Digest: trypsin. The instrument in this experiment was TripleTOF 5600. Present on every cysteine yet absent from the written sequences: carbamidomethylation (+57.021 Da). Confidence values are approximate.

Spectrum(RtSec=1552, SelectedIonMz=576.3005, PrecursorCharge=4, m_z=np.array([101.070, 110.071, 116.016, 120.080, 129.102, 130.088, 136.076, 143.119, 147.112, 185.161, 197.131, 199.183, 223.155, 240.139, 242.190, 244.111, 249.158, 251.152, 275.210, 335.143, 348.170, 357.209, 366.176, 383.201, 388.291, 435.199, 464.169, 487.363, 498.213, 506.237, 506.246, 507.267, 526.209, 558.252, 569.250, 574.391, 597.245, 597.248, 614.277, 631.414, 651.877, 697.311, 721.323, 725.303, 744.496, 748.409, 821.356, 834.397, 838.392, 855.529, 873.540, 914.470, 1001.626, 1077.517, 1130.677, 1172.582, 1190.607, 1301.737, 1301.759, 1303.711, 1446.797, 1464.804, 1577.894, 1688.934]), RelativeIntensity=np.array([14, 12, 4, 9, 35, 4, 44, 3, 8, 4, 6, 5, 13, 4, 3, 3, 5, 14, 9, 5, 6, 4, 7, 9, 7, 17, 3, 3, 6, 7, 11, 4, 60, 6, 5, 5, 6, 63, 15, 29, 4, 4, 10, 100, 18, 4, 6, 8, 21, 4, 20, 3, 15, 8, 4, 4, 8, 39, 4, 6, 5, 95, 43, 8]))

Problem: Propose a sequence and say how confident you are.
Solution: HIDCAQIYGNEKEIGSVLKK [0.99]

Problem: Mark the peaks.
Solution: 725.303 b6+; 1464.804 y13+; 526.209 b4+; 136.076 imm Y; 1577.894 y14+; 1301.737 y12+; 129.102 y1-H2O+; 631.414 y6+; 838.392 b7+; 873.540 y8+; 744.496 y7+; 1001.626 y9+; 251.152 b2+; 101.070 imm Q; 223.155 a2+; 110.071 imm H; 275.210 y2+; 147.112 y1+; 1688.934 y15-NH3+; 366.176 b3+; 388.291 y3+; 821.356 b7-NH3+; 597.245 b5+; 498.213 a4+; 348.170 b3-H2O+; 569.250 a5+; 1446.797 y13-H2O+; 574.391 y5+; 1130.677 y10+; 697.311 a6+; 130.088 y1-NH3+; 855.529 y8-H2O+; 487.363 y4+

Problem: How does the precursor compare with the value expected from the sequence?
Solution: The theoretical m/z is 576.3020, which gives an error of -2.5 ppm.

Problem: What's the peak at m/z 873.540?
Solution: The ion observed at m/z 873.540 is y8+. It represents the last 8 residues (EIGSVLKK), charge 1+.

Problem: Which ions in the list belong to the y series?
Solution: y1, y2, y3, y4, y5, y6, y7, y8, y9, y10, y12, y13 and y14.

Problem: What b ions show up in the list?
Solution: b2, b3, b4, b5, b6 and b7.